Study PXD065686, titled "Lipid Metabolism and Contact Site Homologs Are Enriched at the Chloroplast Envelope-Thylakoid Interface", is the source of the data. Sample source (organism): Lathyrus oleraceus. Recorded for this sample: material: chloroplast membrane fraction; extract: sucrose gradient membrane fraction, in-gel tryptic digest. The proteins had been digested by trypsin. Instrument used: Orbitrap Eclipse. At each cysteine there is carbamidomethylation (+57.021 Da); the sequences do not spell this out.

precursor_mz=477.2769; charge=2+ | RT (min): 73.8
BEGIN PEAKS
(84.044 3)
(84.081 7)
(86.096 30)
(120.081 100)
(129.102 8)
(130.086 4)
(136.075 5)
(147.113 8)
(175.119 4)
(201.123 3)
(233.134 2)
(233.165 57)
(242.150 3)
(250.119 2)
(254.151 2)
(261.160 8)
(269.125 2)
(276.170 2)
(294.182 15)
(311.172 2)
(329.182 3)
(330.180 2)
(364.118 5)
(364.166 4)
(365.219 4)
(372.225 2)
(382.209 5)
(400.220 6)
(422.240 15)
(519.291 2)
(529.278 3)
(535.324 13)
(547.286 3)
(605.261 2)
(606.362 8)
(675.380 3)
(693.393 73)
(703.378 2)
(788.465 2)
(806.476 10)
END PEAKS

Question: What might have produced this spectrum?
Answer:
  FLSALGAFK - very high

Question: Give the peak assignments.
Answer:
120.081,immonium F
693.393,y(7)
233.165,a(2)
86.096,immonium L/I
422.240,y(4)
294.182,y(2)
535.324,y(5)
806.476,y(8)
129.102,y(1)-H2O
261.160,b(2)
606.362,y(6)
147.113,y(1)
84.081,immonium K-NH3
365.219,y(3)
130.086,y(1)-NH3
329.182,int. SALG
675.380,y(7)-H2O
201.123,int. LS
242.150,int. ALG
276.170,y(2)-H2O
788.465,y(8)-H2O
330.180,b(3)-H2O